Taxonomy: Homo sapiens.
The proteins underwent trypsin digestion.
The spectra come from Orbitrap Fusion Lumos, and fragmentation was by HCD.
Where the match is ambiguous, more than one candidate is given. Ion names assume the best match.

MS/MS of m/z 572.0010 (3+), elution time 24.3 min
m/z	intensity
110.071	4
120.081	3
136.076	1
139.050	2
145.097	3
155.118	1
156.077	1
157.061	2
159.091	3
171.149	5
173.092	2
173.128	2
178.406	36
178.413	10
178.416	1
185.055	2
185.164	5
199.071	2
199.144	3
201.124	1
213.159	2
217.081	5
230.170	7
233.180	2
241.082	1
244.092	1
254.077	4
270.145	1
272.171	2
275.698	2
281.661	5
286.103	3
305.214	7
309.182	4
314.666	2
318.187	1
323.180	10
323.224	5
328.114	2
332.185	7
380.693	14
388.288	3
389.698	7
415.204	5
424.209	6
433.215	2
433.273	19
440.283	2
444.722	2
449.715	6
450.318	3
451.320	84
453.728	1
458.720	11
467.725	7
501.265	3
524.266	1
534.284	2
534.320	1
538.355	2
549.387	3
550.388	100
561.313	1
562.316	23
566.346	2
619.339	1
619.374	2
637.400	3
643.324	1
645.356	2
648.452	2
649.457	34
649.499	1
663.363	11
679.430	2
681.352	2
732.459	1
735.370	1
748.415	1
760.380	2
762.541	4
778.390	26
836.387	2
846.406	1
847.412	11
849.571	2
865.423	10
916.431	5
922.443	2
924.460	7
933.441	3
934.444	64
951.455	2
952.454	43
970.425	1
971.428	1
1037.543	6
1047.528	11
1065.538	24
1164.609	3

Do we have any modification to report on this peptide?
Yes. To report: a TMTpro tag on the N-terminus and a TMTpro tag on K10.

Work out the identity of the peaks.
451.320 is y1 +K[TMTpro], 550.388 is y2 +V, 275.698 is y2++, 649.457 is y3 +V, 762.541 is y4 +L, 849.571 is y5 +S, 433.273 is b1 +[TMTpro]-Q, 562.316 is b2 +E, 663.363 is b3 +T, 778.390 is b4 +D, 865.423 is b5 +S, 952.454 is b6 +S, 1065.538 is b7 +L, 1164.609 is b8 +V, 645.356 is b3-H2O, 760.380 is b4-H2O, 847.412 is b5-H2O, 934.444 is b6-H2O, 1047.528 is b7-H2O, 534.320 is a2, 924.460 is a6, 1037.543 is a7, 171.149 is int(VV-CO), 173.128 is int(SL-CO), 185.164 is int(LV-CO), 199.071 is int(TD-H2O), 199.144 is int(VV), 201.124 is int(SL), 213.159 is int(LV), 217.081 is int(TD), 305.214 is cleaved tag

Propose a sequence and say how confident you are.
[TMTpro]-QETDSSLVVK[TMTpro]
P(correct): 99%

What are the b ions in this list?
b1, b2, b3, b4, b5, b6, b7 and b8.